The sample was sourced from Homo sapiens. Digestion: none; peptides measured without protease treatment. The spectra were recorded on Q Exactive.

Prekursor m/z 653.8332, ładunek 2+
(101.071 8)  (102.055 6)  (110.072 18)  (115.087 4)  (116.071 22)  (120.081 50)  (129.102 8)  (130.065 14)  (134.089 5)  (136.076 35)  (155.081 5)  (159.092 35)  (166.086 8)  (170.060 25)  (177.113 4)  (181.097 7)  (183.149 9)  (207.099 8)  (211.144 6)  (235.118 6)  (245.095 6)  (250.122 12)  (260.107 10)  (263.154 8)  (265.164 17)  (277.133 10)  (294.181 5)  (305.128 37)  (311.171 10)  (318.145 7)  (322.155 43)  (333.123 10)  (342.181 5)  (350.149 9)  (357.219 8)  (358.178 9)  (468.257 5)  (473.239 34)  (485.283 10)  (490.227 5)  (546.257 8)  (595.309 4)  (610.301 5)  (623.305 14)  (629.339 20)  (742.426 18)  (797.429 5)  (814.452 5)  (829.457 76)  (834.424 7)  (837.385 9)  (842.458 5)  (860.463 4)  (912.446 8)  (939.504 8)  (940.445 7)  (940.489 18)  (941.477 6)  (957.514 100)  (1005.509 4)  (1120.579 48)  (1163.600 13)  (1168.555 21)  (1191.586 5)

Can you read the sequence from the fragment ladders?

The precursor's neutral mass is 1305.652 Da, given m/z 653.8332 and charge 2+.

In the y series, reading runs from the C-terminus and begins at water plus a proton (19.018):
y1 116.071: +97.053 = P
y 473.239: +357.168 = a gap, not read here
y 629.339: +156.100 = R
y 742.426: +113.087 = L/I
y 829.457: +87.031 = S
y 957.514: +128.057 = Q
y 1120.579: +163.065 = Y
How far from the last y ion to MH+? 186.08 = W

b ions read from the N-terminal end; the starting point is a proton (1.007):
b2 350.149: +349.142 = possibly W + Y (order not shown)
b 834.424: +484.275 = a gap, not read here
b 1191.586: +357.162 = a gap, not read here
Last b -> MH+ - H2O (whole peptide): 97.06 = P

Together the steps give WYQSLR<gap 357.162>P, with each open stretch written as its mass. L stands for leucine or isoleucine, which have the same mass.

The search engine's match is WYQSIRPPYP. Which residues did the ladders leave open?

357.162 = PPY (calculated 357.169)
Calculated mass 1305.651 Da; observed 1305.652 Da.

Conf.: very high, 99%
Explained peaks: 101.071 is imm. Q; 116.071 is y1; 136.076 is imm. Y; 159.092 is imm. W; 322.155 is a2; 350.149 is b2; 358.178 is y3-18; 473.239 is y4; 485.283 is int(QSIR); 629.339 is y5; 742.426 is y6; 829.457 is y7; 834.424 is b6; 939.504 is y8-18; 940.489 is y8-17; 957.514 is y8; 1120.579 is y9; 1163.600 is a9; 1191.586 is b9